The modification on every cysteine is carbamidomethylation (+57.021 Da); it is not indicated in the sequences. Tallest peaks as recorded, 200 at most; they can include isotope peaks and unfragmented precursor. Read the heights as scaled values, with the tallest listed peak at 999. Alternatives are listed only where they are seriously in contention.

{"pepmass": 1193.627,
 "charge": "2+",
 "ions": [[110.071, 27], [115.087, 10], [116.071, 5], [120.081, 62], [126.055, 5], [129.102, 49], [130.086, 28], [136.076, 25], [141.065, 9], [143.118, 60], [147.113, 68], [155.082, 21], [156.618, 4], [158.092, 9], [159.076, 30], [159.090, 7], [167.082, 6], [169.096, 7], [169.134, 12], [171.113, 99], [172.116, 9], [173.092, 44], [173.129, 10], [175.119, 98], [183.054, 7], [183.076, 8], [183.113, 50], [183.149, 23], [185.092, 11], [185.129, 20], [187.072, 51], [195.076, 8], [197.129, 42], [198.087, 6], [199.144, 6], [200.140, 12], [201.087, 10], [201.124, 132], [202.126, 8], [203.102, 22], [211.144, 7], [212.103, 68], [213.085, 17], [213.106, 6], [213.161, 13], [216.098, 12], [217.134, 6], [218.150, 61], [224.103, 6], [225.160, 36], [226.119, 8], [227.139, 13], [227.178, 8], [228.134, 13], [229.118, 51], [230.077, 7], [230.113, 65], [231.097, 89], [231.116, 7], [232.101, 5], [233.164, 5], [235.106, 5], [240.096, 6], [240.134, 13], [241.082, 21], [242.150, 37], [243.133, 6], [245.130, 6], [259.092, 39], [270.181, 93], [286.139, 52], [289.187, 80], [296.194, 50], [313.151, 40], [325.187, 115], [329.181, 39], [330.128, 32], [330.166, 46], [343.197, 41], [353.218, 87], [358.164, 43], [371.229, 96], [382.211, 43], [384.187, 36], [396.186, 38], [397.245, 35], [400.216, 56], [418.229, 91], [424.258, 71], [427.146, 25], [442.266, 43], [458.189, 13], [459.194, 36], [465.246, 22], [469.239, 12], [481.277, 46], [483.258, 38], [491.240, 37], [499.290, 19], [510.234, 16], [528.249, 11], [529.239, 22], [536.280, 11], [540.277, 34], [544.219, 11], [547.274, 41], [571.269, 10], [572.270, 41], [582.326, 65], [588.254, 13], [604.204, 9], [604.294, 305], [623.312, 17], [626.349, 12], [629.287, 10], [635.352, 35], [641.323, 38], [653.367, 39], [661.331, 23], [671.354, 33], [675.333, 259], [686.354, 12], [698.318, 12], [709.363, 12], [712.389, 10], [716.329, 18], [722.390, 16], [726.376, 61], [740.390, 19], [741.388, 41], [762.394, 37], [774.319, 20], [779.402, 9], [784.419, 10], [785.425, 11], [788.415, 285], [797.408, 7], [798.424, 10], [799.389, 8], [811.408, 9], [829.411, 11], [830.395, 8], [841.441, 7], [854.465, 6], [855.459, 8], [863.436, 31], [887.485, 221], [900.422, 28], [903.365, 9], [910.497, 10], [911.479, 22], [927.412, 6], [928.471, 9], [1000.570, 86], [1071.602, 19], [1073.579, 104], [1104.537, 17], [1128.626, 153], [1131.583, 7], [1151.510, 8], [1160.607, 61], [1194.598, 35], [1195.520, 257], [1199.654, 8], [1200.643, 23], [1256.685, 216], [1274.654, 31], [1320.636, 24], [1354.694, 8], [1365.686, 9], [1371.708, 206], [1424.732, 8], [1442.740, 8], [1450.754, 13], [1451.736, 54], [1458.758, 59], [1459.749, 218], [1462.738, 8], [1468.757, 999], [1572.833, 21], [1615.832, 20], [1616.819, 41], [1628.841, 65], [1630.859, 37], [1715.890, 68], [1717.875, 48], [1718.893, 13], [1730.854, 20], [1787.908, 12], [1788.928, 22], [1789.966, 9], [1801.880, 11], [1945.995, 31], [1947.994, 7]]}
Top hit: GLVTAGTASGISDGAGAIVLAGEEAAK
Match probability: 0.50
Other candidates: GIVTAGTASGISDGAGAIVLAGEEAAK, probability 0.50
These differ only by I and L, which have the same mass.
Measured neutral mass: 2385.239 Da
Fragment assignments under the best match: y1-H2O at 129.102, y1-NH3 at 130.086, int(GT-H2O) at 141.065, a2 at 143.118, y1 at 147.113, int(TA-H2O) at 155.082, int(GT) at 159.076, b2 at 171.113, b2 isotope at 172.116, int(TA) at 173.092, int(EA-H2O) at 183.076, int(AI) at 185.129, int(GE) at 187.072, int(ASG-H2O) at 198.087, y2-H2O at 200.140, int(EA) at 201.087, y2-NH3 at 201.124, y2-NH3 isotope at 202.126, int(TAG-H2O) at 212.103, int(TAG-H2O) isotope at 213.106, int(LV) at 213.161, int(ASG) at 216.098, y2 at 218.150, int(TAG) at 230.113, int(EE-CO) at 231.097, int(TAG) isotope at 231.116, int(EE-CO) isotope at 232.101, int(EE-H2O) at 241.082, int(GAI) at 242.150, int(EE) at 259.092, b3 at 270.181, y3 at 289.187, int(VTAG) at 329.181, int(EEA) at 330.128, b4-H2O at 353.218, b4 at 371.229, y4-H2O at 400.216, y4 at 418.229, b5-H2O at 424.258, b5 at 442.266, b6-H2O at 481.277, b6 at 499.290, y5 at 547.274, b7-H2O at 582.326, y6 at 604.294, b8-H2O at 653.367, y7 at 675.333, y15^2 at 686.354, b9-H2O at 740.390, y8 at 788.415, b10-H2O at 797.408, y9 at 887.485, b11-H2O at 910.497, y10 at 1000.570, y11 at 1071.602, y12 at 1128.626, y13 at 1199.654, y14 at 1256.685, y15-NH3 at 1354.694, y15 at 1371.708, y18 at 1628.841, y19 at 1715.890

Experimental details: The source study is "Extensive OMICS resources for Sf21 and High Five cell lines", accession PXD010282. Organisms in this study: Spodoptera frugiperda and Trichoplusia ni. Experimental condition: strain: Sf21; material: cells; extract: tryptic peptides, high pH reversed-phase prefractionated; method: MaxQuant Andromeda peak list, HCD FTMS. Peptides were generated by digestion with trypsin. Peaks come from MaxQuant's processed lists, in which most multiply charged fragments are given as 1+.